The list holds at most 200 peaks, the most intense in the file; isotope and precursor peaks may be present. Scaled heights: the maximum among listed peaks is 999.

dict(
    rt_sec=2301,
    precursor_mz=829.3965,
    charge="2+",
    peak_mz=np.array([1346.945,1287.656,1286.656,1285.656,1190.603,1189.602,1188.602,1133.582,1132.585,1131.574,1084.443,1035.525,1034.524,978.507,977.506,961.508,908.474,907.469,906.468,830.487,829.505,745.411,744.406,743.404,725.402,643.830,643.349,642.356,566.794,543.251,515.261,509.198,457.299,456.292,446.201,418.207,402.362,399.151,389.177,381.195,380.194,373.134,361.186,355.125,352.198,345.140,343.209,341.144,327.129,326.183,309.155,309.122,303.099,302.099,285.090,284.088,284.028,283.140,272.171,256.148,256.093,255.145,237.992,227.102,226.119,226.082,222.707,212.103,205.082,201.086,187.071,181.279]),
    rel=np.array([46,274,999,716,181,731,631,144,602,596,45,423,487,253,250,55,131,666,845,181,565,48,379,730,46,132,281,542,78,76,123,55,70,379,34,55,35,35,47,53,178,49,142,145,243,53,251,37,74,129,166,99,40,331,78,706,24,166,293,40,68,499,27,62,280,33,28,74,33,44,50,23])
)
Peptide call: EGDAPGPGAYTGEIAPR - almost certain, 99%
Monoisotopic mass: 1656.7744 Da | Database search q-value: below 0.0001 | From protein: Sperm-tail PG-rich repeat (LMXM_34_3925, E9B6S0)
Peak assignments:
mz,ion
187.071,b2
212.103,int. GPG
226.119,int. APG
255.145,y2-NH3
256.148,y2-NH3 13C
272.171,y2
283.140,int. GPGA
284.088,b3-H2O
285.090,b3-H2O 13C
302.099,b3
303.099,b3 13C
309.155,int. PGPG
326.183,y3-NH3
341.144,int. GDAP
343.209,y3
345.140,a4
355.125,b4-H2O
373.134,b4
380.194,int. PGPGA
381.195,int. PGPGA 13C
456.292,y4
457.299,y4 13C
509.198,b6-H2O
642.356,y6
725.402,y7-H2O
743.404,y7
744.406,y7 13C
745.411,y7 13C2
906.468,y8
907.469,y8 13C
908.474,y8 13C2
977.506,y9
978.507,y9 13C
1034.524,y10
1035.525,y10 13C
1131.574,y11
1132.585,y11 13C
1133.582,y11 13C2
1188.602,y12
1189.602,y12 13C
1190.603,y12 13C2
1285.656,y13
1286.656,y13 13C
1287.656,y13 13C2

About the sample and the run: Organism: Leishmania mexicana MHOM/GT/2001/U1103. Conditions of this sample: strain: MHOM/GT/2001/U1103 Cas9 T7; material: flagellar skeletons (axonemes) of promastigotes; genotype: parental (Cas9 T7); extract: detergent- and salt-insoluble flagellar skeleton fraction. The protein sample was treated with trypsin for digestion. Spectra were acquired by HCD fragmentation; the instrument was Q Exactive.